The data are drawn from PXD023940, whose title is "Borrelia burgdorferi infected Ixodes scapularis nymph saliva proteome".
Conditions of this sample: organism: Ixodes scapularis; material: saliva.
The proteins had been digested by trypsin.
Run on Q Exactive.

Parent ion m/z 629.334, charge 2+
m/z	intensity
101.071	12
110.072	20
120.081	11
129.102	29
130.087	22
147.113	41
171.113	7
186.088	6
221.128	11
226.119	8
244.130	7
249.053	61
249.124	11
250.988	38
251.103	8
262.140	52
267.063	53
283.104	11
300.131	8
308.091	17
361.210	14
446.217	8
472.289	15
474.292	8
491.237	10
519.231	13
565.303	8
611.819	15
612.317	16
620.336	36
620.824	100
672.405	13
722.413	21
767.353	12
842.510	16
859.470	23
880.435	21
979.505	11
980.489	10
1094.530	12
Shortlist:
1. QGNVHTFLVDK: 0.99
Theoretical neutral mass: 1256.6513 Da; Cleavages seen: 9 of 10; Order taken from the database: T6-F7
Labelled peaks: 147.113 is y(1); 262.140 is y(2); 361.210 is y(3); 474.292 is y(4); 722.413 is y(6); 859.470 is y(7); 565.303 is y(10) 2+; 186.088 is b(2); 300.131 is b(3); 129.102 is y(1)-H2O; 130.087 is y(1)-NH3; 244.130 is y(2)-H2O; 283.104 is b(3)-NH3; 519.231 is b(5)-NH3; 767.353 is b(7)-NH3; 880.435 is b(8)-NH3; 979.505 is b(9)-NH3; 1094.530 is b(10)-NH3; 101.071 is a(1); 620.336 is prec-H2O 2+; 620.824 is prec-NH3 2+; 221.128 is internal TF-CO; 249.124 is internal TF; 110.072 is imm. H; 120.081 is imm. F